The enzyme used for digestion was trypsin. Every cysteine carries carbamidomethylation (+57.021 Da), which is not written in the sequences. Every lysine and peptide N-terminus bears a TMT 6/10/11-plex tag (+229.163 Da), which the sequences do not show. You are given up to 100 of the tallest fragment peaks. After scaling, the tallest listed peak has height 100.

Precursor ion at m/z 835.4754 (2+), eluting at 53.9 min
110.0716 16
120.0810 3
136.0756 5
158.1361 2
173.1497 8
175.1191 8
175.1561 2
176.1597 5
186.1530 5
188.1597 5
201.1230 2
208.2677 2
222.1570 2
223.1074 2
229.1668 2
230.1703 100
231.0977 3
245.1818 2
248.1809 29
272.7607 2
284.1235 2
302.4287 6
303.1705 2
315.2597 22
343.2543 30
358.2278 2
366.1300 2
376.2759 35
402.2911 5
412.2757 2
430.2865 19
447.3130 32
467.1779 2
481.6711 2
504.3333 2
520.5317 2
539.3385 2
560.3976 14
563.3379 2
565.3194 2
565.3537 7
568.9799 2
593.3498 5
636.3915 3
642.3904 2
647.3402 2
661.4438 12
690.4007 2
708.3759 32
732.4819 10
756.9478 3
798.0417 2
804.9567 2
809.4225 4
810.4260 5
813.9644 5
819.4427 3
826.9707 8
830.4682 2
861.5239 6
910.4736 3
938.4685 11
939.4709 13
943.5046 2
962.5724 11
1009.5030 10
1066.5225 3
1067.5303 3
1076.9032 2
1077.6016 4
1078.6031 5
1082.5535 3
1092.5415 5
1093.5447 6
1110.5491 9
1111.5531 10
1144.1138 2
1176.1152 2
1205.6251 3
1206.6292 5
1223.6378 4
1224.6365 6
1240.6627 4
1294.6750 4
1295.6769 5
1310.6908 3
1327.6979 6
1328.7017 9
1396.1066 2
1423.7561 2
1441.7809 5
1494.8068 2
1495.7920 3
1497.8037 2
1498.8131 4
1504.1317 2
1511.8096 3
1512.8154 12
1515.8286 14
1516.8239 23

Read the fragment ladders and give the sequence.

Since the precursor at m/z 835.4754 has charge 2+, its neutral mass is 1668.936 Da.

Beginning at water plus a proton (19.018), read the y ions from the C-terminus:
y1 376.2759: +357.2581 = K(+229.16)
y2 447.3130: +71.0371 = A
y3 560.3976: +113.0846 = L/I
y4 661.4438: +101.0462 = T
y5 732.4819: +71.0381 = A
y6 861.5239: +129.0420 = E
y7 962.5724: +101.0485 = T
y8 1077.6016: +115.0292 = D
y9 1240.6627: +163.0611 = Y
y10 1327.6979: +87.0352 = S
From: last y ion; to: whole peptide (MH+); difference: 342.25 = L/I with the terminal +229.16

b-ion series, N-terminus onward, starting at 1.007 (a proton):
b1 343.2543: +342.2470 = L/I with the terminal +229.16
b2 430.2865: +87.0322 = S
b3 593.3498: +163.0633 = Y
b4 708.3759: +115.0261 = D
b5 809.4225: +101.0466 = T
b6 938.4685: +129.0460 = E
b7 1009.5030: +71.0345 = A
b8 1110.5491: +101.0461 = T
b9 1223.6378: +113.0887 = L/I
b10 1294.6750: +71.0372 = A
Gap from the last b ion to MH+ - H2O: 357.26 = K(+229.16)

LSYDTEATIAK is the matched peptide, and its calculated mass is 1668.934 Da. The mass differences alone cannot distinguish L from I.

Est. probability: 99%
Marked peaks:
136.08,immonium Y
230.17,tag ion
231.10,TE internal
315.26,a1
343.25,b1
358.23,y5-NH3 2+
366.13,SYD internal
376.28,y1
402.29,a2
412.28,b2-H2O
430.29,b2
447.31,y2
467.18,SYDT internal
560.40,y3
565.35,a3
593.35,b3
661.44,y4
708.38,b4
732.48,y5
809.42,b5
861.52,y6
910.47,a6
938.47,b6
939.47,b6 iso1
962.57,y7
1009.50,b7
1077.60,y8
1078.60,y8 iso1
1082.55,a8
1092.54,b8-H2O
1093.54,b8-H2O iso1
1110.55,b8
1111.55,b8 iso1
1205.63,b9-H2O
1223.64,b9
1224.64,b9 iso1
1240.66,y9
1294.68,b10
1295.68,b10 iso1
1327.70,y10
1328.70,y10 iso1